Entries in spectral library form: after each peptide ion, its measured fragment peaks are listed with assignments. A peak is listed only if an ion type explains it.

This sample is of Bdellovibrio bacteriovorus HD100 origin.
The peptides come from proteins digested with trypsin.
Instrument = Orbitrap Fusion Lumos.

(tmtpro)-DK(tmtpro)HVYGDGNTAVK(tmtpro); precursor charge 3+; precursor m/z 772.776
305.215 <20> (whole tag)
420.241 <33> (b1)
451.320 <97> (y1)
495.305 <100> (b3 2+)
544.839 <70> (b4 2+)
550.387 <59> (y2)
621.427 <32> (y3)
626.370 <25> (b5 2+)
712.395 <41> (b7 2+)
722.475 <27> (y4)
767.106 <41> (p-NH3 3+)
797.930 <41> (b9 2+)
839.441 <12> (b10-H2O 2+)
852.539 <8> (b2)
874.968 <14> (b11-H2O 2+)
883.972 <26> (b11 2+)
893.541 <41> (y6)
933.507 <16> (b12 2+)
989.609 <17> (b3)
1065.586 <29> (y8)
1228.648 <26> (y9)
Conf.: 0.99

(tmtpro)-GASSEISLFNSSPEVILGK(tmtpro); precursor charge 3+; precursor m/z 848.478
120.081 <8> (immonium F)
199.108 <6> (PE-CO internal)
227.102 <25> (PE internal)
262.118 <6> (FN internal)
305.214 <4> (whole tag)
314.134 <3> (SPE internal)
326.170 <30> (PEV internal)
433.272 <5> (b2)
439.254 <12> (PEVI internal)
451.319 <22> (y1)
502.293 <3> (b3-H2O)
508.340 <100> (y2)
520.305 <9> (b3)
530.338 <5> (y7 2+)
607.333 <5> (b4)
621.424 <61> (y3)
708.380 <5> (a5)
734.508 <37> (y4)
736.379 <48> (b5)
833.580 <8> (y5)
918.482 <33> (b7-H2O)
936.493 <33> (b7)
962.624 <3> (y6)
1021.583 <4> (a8)
1031.567 <14> (b8-H2O)
1049.575 <25> (b8)
1059.671 <34> (y7)
1146.711 <4> (y8)
1196.638 <16> (b9)
1310.686 <5> (b10)
1397.714 <6> (b11)
1466.745 <9> (b12-H2O)
1484.760 <5> (b12)
Conf.: 0.99

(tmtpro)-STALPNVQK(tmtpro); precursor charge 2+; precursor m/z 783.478
212.102 <3> (PN internal)
305.214 <10> (whole tag)
311.171 <3> (PNV internal)
364.251 <2> (a1)
392.246 <14> (b1)
439.228 <4> (PNVQ internal)
445.273 <3> (y5 2+)
451.319 <29> (y1)
465.300 <3> (a2)
475.284 <3> (b2-H2O)
493.293 <13> (b2)
536.335 <10> (a3)
546.320 <5> (b3-H2O)
561.366 <2> (y2-H2O)
562.350 <6> (y2-NH3)
564.330 <60> (b3)
579.377 <24> (y2)
649.419 <16> (a4)
659.404 <2> (b4-H2O)
677.414 <87> (b4)
678.445 <10> (y3)
774.471 <5> (b5)
774.964 <9> (p-NH3 2+)
792.488 <6> (y4)
860.515 <2> (a6)
872.514 <6> (y5-NH3)
888.510 <13> (b6)
889.540 <100> (y5)
959.586 <4> (a7)
987.577 <14> (b7)
1002.626 <11> (y6)
1073.659 <6> (y7)
1115.634 <7> (b8)
1174.710 <5> (y8)
Conf.: 0.99

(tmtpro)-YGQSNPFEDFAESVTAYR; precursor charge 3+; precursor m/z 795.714
120.080 <13> (immonium F)
175.119 <9> (y1)
202.081 <4> (SN internal)
217.133 <24> (PF-CO internal)
235.108 <5> (AY internal)
245.128 <10> (PF internal)
263.102 <4> (DF internal)
277.117 <3> (FE internal)
305.213 <5> (whole tag)
321.155 <6> (y2-NH3)
374.170 <20> (PFE internal)
392.143 <6> (FED internal)
392.192 <4> (y3-NH3)
409.219 <10> (y3)
440.282 <5> (a1)
468.277 <25> (b1)
489.196 <40> (PFED internal)
493.238 <5> (y4-NH3)
510.264 <24> (y4)
525.297 <14> (b2)
609.333 <15> (y5)
625.362 <6> (a3)
636.264 <3> (PFEDF internal)
653.356 <30> (b3)
696.365 <33> (y6)
712.395 <3> (a4)
722.383 <13> (b4-H2O)
740.386 <17> (b4)
825.406 <44> (y7)
836.423 <10> (b5-H2O)
854.430 <100> (b5)
896.445 <39> (y8)
1043.512 <24> (y9)
1158.538 <28> (y10)
1269.571 <10> (y11-H2O)
1287.581 <23> (y11)
1434.657 <9> (y12)
1531.714 <8> (y13)
Conf.: 0.99

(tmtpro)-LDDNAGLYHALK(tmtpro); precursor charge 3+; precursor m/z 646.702
110.071 <53> (immonium H)
136.075 <28> (immonium Y)
209.103 <16> (HA internal)
273.134 <8> (YH-CO internal)
301.129 <14> (YH internal)
305.213 <12> (whole tag)
372.165 <9> (YHA internal)
386.753 <39> (y4 2+)
390.303 <4> (a1)
418.298 <12> (b1)
451.319 <79> (y1)
468.283 <10> (y5 2+)
533.324 <16> (b2)
564.403 <82> (y2)
635.440 <100> (y3)
648.351 <29> (b3)
652.332 <32> (b9 2+)
687.851 <16> (b10 2+)
703.392 <4> (y10 2+)
744.386 <7> (b11 2+)
762.394 <30> (b4)
772.498 <45> (y4)
833.430 <18> (b5)
890.452 <100> (b6)
935.563 <13> (y5)
975.543 <22> (a7)
1003.535 <73> (b7)
1105.668 <5> (y7)
1138.607 <11> (a8)
1166.599 <50> (b8)
1303.657 <4> (b9)
Conf.: 0.99